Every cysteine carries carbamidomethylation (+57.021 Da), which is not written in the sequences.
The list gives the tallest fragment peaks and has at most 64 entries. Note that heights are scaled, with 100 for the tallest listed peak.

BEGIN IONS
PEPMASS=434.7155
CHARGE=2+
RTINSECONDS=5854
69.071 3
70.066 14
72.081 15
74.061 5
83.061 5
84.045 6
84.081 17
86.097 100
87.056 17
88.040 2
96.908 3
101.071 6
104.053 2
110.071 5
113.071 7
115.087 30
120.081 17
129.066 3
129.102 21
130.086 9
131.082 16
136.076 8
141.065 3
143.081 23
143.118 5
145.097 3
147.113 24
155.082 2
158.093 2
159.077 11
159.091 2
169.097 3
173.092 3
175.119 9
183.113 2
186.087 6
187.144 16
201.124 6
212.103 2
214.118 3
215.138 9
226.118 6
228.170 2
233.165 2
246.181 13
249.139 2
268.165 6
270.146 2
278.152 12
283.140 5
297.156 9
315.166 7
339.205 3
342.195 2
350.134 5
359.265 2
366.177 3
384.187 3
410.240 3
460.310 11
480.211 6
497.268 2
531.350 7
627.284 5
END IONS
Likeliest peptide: AGLFSDMK (highly likely)
PTMs: none
Matched intensity: 41%
Bond coverage: 5 of 7
Ions assigned: 84.081 [K-NH3 immonium], 86.097 [L/I immonium], 88.040 [D immonium], 101.071 [a2], 104.053 [M immonium], 120.081 [F immonium], 129.066 [b2], 129.102 [y1-H2O], 130.086 [y1-NH3], 147.113 [y1], 278.152 [y2], 350.134 [internal FSD], 480.211 [y4], 627.284 [y5]

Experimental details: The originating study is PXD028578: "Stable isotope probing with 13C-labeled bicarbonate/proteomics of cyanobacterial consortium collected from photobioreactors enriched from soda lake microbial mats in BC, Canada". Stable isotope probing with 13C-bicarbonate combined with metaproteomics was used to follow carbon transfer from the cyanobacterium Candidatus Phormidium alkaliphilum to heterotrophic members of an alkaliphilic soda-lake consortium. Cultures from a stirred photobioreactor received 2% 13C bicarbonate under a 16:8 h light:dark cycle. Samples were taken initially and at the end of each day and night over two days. The digesting enzyme was trypsin. Instrument: Q Exactive, HCD.